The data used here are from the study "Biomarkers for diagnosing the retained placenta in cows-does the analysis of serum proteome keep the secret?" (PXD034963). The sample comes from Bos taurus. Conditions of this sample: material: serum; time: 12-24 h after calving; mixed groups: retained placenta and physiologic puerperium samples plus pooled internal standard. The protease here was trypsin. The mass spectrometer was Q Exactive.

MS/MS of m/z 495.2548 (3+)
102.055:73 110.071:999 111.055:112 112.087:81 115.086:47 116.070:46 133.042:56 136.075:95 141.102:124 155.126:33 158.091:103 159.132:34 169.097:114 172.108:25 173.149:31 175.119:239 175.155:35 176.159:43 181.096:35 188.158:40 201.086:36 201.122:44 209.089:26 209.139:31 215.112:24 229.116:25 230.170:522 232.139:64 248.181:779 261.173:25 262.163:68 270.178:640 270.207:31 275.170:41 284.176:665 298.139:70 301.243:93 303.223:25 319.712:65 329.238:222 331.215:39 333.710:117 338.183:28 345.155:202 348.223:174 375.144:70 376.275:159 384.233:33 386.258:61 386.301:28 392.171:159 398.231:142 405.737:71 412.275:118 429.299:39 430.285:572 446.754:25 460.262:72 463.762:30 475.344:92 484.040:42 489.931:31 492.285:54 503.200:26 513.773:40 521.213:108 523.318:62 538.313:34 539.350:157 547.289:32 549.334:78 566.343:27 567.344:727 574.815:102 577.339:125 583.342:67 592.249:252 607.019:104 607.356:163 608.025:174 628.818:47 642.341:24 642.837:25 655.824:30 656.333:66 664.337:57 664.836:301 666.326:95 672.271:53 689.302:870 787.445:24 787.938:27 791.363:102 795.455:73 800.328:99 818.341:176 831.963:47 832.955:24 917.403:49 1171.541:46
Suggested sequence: [TMT6plex]-VTHVEPAEC[Carbamidomethyl]GR
Posterior probability: 0.99
Mods: a TMT 6/10/11-plex tag on the N-terminus and carbamidomethylation on C9
Monoisotopic mass: 1482.7452 Da
Intensity explained: 60%
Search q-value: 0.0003
Protein match: Vitamin K-dependent protein Z (PROZ, P00744)
Position in protein: 276-286
Marked peaks: 102.055 = immonium E; 110.071 = immonium H; 112.087 = immonium R-NH3; 133.042 = immonium C(cam); 141.102 = internal PA-CO; 158.091 = y1-NH3; 169.097 = internal PA; 175.119 = y1; 201.086 = internal AE; 201.122 = internal VE-CO; 215.112 = y2-NH3; 229.116 = internal VE; 230.170 = whole tag; 232.139 = y2; 275.170 = b3-H2O++; 284.176 = b3++; 298.139 = internal EPA; 301.243 = a1; 329.238 = b1; 333.710 = b4++; 338.183 = internal THV; 345.155 = y6++; 375.144 = y3-NH3; 392.171 = y3; 398.231 = b5++; 412.275 = b2-H2O; 430.285 = b2; 446.754 = b6++; 503.200 = y4-H2O; 521.213 = y4; 539.350 = a3; 549.334 = b3-H2O; 567.344 = b3; 592.249 = y5; 672.271 = y6-NH3; 689.302 = y6; 795.455 = b5; 800.328 = y7-H2O; 818.341 = y7